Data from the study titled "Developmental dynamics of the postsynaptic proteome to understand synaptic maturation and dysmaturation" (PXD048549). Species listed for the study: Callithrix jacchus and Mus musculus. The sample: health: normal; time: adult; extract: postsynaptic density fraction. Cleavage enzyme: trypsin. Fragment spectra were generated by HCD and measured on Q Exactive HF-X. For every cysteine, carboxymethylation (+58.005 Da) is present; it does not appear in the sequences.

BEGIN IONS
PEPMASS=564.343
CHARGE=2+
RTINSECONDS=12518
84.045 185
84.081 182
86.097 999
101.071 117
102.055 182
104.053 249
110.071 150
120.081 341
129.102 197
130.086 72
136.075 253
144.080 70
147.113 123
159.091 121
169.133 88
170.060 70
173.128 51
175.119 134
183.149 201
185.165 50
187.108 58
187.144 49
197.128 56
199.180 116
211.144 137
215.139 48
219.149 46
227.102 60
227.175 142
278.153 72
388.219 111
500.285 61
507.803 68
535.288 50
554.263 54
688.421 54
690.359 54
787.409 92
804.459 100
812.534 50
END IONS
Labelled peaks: 86.097: Imm-L/I, 120.081: Imm-F, 183.149: a2, 129.102: y1-H2O, 84.081: Imm-K-NH3, 211.144: b2, 147.113: y1, 388.219: y4, 804.459: y8, 130.086: y1-NH3, 507.803: y10++, 187.108: y2-NH3, 535.288: y5
Best match: IPLGLVFPSGK
P(correct): 99%
Mods: none | Molecular formula: C55H90N12O13 | Theoretical neutral mass: 1126.6750 Da | Intensity explained: 50% | Bonds covered: 6 of 10 | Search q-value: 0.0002 | Observed mass: 1126.671 Da | Order not fixed by the main ion series: G4-V6, P8-G10